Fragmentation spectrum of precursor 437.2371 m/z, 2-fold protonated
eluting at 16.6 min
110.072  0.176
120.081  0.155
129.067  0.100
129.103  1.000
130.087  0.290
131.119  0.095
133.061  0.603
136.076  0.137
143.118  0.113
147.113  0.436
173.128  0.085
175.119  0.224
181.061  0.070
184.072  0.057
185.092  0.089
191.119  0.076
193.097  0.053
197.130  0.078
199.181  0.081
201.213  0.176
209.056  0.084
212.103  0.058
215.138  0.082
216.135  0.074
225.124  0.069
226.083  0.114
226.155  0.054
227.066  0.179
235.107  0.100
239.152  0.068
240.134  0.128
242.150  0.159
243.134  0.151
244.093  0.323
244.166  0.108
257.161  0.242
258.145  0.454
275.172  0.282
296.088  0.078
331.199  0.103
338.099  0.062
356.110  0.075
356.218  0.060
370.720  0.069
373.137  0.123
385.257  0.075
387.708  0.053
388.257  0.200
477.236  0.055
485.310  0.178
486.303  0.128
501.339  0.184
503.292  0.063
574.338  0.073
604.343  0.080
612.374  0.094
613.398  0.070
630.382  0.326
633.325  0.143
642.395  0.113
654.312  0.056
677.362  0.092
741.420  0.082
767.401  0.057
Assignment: DQELIQK
Estimated confidence: high
PTMs: none
Theoretical neutral mass: 872.4603 Da
Mass error: -0.8 ppm
Explained intensity: 48%
Backbone bonds with an ion: 5 of 6
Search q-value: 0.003
Species: Tenebrio molitor
Neutral mass: 872.460 Da
Marked peaks:
110.072  0.176 none
120.081  0.155 none
129.067  0.100 none
129.103  1.000 y1-H2O
130.087  0.290 y1-NH3
131.119  0.095 none
133.061  0.603 none
136.076  0.137 none
143.118  0.113 none
147.113  0.436 y1
173.128  0.085 none
175.119  0.224 none
181.061  0.070 none
184.072  0.057 none
185.092  0.089 none
191.119  0.076 none
193.097  0.053 none
197.130  0.078 none
199.181  0.081 none
201.213  0.176 none
209.056  0.084 none
212.103  0.058 none
215.138  0.082 none
216.135  0.074 none
225.124  0.069 none
226.083  0.114 b2-H2O
226.155  0.054 none
227.066  0.179 b2-NH3
235.107  0.100 none
239.152  0.068 none
240.134  0.128 none
242.150  0.159 none
243.134  0.151 none
244.093  0.323 b2
244.166  0.108 none
257.161  0.242 y2-H2O
258.145  0.454 y2-NH3
275.172  0.282 y2
296.088  0.078 none
331.199  0.103 none
338.099  0.062 none
356.110  0.075 b3-NH3
356.218  0.060 internal ELI
370.720  0.069 y6-H2O^2
373.137  0.123 b3
385.257  0.075 none
387.708  0.053 none
388.257  0.200 y3
477.236  0.055 none
485.310  0.178 none
486.303  0.128 none
501.339  0.184 y4
503.292  0.063 none
574.338  0.073 none
604.343  0.080 none
612.374  0.094 y5-H2O
613.398  0.070 none
630.382  0.326 y5
633.325  0.143 none
642.395  0.113 none
654.312  0.056 none
677.362  0.092 none
741.420  0.082 y6-NH3
767.401  0.057 none

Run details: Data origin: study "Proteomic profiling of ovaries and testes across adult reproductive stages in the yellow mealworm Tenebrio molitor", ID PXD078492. Sample from Tenebrio molitor. Protease for the digest: trypsin. Data were collected with HCD fragmentation on Q Exactive HF.